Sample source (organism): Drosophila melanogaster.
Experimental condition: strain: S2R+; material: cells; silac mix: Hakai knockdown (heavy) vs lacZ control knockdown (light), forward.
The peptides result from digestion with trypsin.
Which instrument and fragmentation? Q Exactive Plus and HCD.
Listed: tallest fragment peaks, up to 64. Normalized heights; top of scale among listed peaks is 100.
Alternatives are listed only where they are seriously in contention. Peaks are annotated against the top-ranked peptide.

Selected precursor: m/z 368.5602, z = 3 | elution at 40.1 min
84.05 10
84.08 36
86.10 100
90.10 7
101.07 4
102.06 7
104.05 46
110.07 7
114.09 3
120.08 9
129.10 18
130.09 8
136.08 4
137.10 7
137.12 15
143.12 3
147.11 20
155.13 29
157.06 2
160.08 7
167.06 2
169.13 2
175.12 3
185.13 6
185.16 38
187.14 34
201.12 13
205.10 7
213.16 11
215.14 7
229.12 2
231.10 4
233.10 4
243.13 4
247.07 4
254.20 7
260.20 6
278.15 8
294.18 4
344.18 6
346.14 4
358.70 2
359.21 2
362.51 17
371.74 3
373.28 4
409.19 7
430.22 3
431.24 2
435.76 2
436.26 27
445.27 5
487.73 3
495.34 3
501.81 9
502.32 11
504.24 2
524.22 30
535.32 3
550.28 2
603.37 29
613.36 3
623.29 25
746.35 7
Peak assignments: 155.13 = y1 | 254.20 = y2 | 495.34 = y4 | 445.27 = y7(2+) | 501.81 = y8(2+) | 215.14 = b2 | 344.18 = b3 | 137.12 = y1-18 | 371.74 = y6-18(2+) | 436.26 = y7-18(2+) | 187.14 = a2 | 84.05 = immonium E-18 | 86.10 = immonium L/I | 101.07 = immonium Q | 102.06 = immonium E
Assignment: TLEEK[Label:13C(6)15N(2)]LQVK[Label:13C(6)15N(2)]
Confidence: secure
Alternatives: n/a
Modified residues: a heavy SILAC label on K5 and a heavy SILAC label on K9 | Molecular formula: C36[13C]12H86N8[15N]4O16 | Theoretical neutral mass: 1102.6569 Da | Error: +1.7 ppm | Share of listed intensity explained: 37% | Backbone bonds with an ion: 6 of 8